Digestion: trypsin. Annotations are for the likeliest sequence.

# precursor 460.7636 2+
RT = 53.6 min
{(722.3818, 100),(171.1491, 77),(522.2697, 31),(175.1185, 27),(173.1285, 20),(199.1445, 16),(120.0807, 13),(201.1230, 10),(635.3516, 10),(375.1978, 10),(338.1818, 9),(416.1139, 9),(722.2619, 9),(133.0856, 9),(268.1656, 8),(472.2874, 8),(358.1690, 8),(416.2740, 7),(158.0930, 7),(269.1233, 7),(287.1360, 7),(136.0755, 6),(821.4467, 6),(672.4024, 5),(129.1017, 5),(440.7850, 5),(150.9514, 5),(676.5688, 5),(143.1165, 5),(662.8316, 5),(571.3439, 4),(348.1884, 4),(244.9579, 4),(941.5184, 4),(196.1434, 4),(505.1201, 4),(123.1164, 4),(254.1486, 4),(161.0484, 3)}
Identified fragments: y6 722.3818, a2 171.1491, y4 522.2697, y1 175.1185, int SL-CO 173.1285, b2 199.1445, immonium F 120.0807, int SL 201.1230, y5 635.3516, y3 375.1978, b3-H2O 268.1656, y3-NH3 358.1690, y1-NH3 158.0930, y2-NH3 287.1360, y7 821.4467, int SLF 348.1884
Top hit: VVSLFAER
Probability correct: 0.99
PTMs: none; Elemental formula: C42H69N11O12; Calculated mass: 919.5127 Da; Matched intensity: 73%; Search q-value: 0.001; Protein match: protein-synthesizing GTPase (PTSG_11647, F2TXL0); Organism: Salpingoeca rosetta; Precursor neutral mass: 919.513 Da; Order not shown by the fragments: A6-E7